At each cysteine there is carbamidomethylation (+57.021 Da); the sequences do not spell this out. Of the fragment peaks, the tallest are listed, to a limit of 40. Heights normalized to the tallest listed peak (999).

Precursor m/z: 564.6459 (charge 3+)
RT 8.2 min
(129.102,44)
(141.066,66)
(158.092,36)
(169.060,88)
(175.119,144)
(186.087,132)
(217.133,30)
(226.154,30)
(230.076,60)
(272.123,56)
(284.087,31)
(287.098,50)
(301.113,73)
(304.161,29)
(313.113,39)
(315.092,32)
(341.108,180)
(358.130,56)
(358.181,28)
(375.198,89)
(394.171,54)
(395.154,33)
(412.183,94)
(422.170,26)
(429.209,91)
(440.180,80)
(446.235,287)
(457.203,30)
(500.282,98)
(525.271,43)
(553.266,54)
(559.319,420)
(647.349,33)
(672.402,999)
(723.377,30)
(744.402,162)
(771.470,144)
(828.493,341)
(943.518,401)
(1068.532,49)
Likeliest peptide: TSNHLLGPKPFPLDR
Confidence: high
Modifications: none; Chemical formula: C77H122N22O21; Mass error: +0.2 ppm; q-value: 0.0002; Order not fixed by the main ion series: T1-L5, L6-G7, P8-K9, P12-D14
Peak labels:
(129.102,44) ?
(141.066,66) ?
(158.092,36) y1-NH3
(169.060,88) ?
(175.119,144) y1
(186.087,132) ?
(217.133,30) ?
(226.154,30) ?
(230.076,60) ?
(272.123,56) ?
(284.087,31) ?
(287.098,50) ?
(301.113,73) ?
(304.161,29) ?
(313.113,39) ?
(315.092,32) ?
(341.108,180) ?
(358.130,56) ?
(358.181,28) ?
(375.198,89) ?
(394.171,54) ?
(395.154,33) ?
(412.183,94) ?
(422.170,26) ?
(429.209,91) ?
(440.180,80) ?
(446.235,287) ?
(457.203,30) ?
(500.282,98) y4
(525.271,43) ?
(553.266,54) b5
(559.319,420) ?
(647.349,33) y5
(672.402,999) ?
(723.377,30) b7
(744.402,162) y6
(771.470,144) ?
(828.493,341) ?
(943.518,401) ?
(1068.532,49) ?

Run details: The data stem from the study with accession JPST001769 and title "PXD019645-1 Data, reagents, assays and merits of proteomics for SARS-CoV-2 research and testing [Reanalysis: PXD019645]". The peptides result from digestion with trypsin. The peptides were measured on Orbitrap Fusion Lumos.